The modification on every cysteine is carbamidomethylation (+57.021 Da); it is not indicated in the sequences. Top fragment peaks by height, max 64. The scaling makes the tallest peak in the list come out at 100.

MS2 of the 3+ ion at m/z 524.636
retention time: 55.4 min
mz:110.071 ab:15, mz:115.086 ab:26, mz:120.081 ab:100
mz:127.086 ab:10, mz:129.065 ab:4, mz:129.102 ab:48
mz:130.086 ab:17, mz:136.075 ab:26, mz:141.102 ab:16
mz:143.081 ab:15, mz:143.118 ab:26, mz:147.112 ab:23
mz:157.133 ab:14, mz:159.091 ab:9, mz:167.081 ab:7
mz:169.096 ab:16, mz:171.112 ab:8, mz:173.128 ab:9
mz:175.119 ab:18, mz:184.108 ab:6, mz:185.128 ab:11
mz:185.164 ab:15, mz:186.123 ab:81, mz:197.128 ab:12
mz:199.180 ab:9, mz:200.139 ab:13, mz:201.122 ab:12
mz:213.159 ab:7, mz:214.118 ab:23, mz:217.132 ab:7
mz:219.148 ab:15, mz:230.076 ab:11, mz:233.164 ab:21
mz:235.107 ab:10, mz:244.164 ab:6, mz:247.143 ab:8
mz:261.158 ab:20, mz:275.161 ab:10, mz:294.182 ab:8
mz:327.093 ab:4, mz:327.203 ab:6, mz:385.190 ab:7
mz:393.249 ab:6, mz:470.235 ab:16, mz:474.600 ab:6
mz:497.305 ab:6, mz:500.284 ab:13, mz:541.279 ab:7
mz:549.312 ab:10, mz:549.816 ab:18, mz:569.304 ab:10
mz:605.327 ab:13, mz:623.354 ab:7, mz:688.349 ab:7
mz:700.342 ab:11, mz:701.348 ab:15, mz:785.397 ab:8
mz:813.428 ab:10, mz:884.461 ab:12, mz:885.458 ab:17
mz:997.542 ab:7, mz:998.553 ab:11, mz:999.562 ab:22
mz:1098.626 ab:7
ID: NVLFVIH[Oxidation]KPDVFK
Posterior probability: 70%
Neutral mass: 1570.886 Da
Marked peaks:
mz,ion
147.11,y1+ +K
294.18,y2+ +F
393.25,y3+ +V
197.13,y3++
605.33,y5+ +PD
999.56,y8+ +IH[Oxidation]K
500.28,y8++
1098.63,y9+ +V
549.82,y9++
623.35,y10++ +F
214.12,b2+ +NV
327.20,b3+ +L
129.10,y1-H2O+
130.09,y1-NH3+
186.12,a2+
110.07,imm(H)
120.08,imm(F)

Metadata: The sample material stems from Phaeodactylum tricornutum. Sample details: material: cells. Proteolytic enzyme: trypsin. Acquired on Q Exactive Plus.